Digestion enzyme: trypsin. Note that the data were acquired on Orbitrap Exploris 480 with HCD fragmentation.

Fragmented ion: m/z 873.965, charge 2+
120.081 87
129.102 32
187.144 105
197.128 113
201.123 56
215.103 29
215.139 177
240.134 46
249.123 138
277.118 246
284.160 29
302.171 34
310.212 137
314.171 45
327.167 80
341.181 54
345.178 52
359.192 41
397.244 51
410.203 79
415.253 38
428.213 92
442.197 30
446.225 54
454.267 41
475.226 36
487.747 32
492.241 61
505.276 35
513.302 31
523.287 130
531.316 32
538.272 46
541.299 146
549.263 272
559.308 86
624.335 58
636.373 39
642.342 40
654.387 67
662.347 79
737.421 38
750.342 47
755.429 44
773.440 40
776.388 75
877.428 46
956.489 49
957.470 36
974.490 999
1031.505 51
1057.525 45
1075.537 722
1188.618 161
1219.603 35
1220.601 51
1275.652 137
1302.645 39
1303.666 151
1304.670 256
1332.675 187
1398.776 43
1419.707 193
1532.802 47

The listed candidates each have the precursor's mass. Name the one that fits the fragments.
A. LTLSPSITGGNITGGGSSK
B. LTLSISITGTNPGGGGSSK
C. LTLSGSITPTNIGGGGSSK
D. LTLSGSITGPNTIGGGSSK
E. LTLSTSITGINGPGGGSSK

LTLSGSITPTNIGGGGSSK, listed as C.

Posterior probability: 0.99
Matched peaks:
| m/z | ion |
|---|---|
| 129.102 | y(1)-H2O |
| 187.144 | a(2) |
| 197.128 | b(2)-H2O |
| 201.123 | int(LS) |
| 215.139 | b(2) |
| 284.160 | int(TLS-H2O) |
| 302.171 | int(TLS) |
| 310.212 | b(3)-H2O |
| 345.178 | int(LSGS) |
| 359.192 | int(TLSG) |
| 397.244 | b(4)-H2O |
| 415.253 | b(4) |
| 454.267 | b(5)-H2O |
| 487.747 | y(11)++ |
| 492.241 | y(6) |
| 531.316 | a(6) |
| 538.272 | y(12)++ |
| 541.299 | b(6)-H2O |
| 549.263 | y(7) |
| 559.308 | b(6) |
| 654.387 | b(7)-H2O |
| 662.347 | y(8) |
| 755.429 | b(8)-H2O |
| 773.440 | b(8) |
| 776.388 | y(9) |
| 957.470 | y(11)-NH3 |
| 974.490 | y(11) |
| 1057.525 | y(12)-H2O |
| 1075.537 | y(12) |
| 1188.618 | y(13) |
| 1275.652 | y(14) |
| 1332.675 | y(15) |
| 1419.707 | y(16) |
| 1532.802 | y(17) |